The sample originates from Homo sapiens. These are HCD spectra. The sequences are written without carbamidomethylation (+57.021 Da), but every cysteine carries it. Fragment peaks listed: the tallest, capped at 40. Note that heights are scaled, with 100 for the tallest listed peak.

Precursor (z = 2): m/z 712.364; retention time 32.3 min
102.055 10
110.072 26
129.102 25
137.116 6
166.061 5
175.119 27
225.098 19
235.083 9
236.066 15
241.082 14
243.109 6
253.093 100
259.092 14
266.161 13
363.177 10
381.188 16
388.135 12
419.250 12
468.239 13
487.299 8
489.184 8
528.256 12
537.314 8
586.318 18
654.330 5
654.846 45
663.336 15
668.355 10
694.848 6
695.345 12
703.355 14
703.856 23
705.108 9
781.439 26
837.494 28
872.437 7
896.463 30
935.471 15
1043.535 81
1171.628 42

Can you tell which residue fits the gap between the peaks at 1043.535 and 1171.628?
Observed 128.093, residue mass 128.095, matched to lysine (K).

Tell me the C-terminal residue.
Arginine, written R.

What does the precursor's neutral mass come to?
A neutral mass of 1422.713 Da follows from (m/z − 1.00728) × 2.

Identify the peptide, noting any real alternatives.
DHKFDLMYAKR
Estimated confidence: 99%

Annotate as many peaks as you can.
110.072,H immonium
175.119,y1
225.098,a2
235.083,b2-H2O
253.093,b2
266.161,internal HK
363.177,b3-H2O
381.188,b3
528.256,b4
537.314,y4
586.318,y9++
654.846,y10++
668.355,y5
703.355,precursor-H2O++
703.856,precursor-H2O++ iso1
781.439,y6
896.463,y7
1043.535,y8
1171.628,y9

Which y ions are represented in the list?
y1, y4, y5, y6, y7, y8, y9 and y10.

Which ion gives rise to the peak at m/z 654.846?
At m/z 654.846: y10++, corresponding to the last 10 residues (HKFDLMYAKR), charge 2+.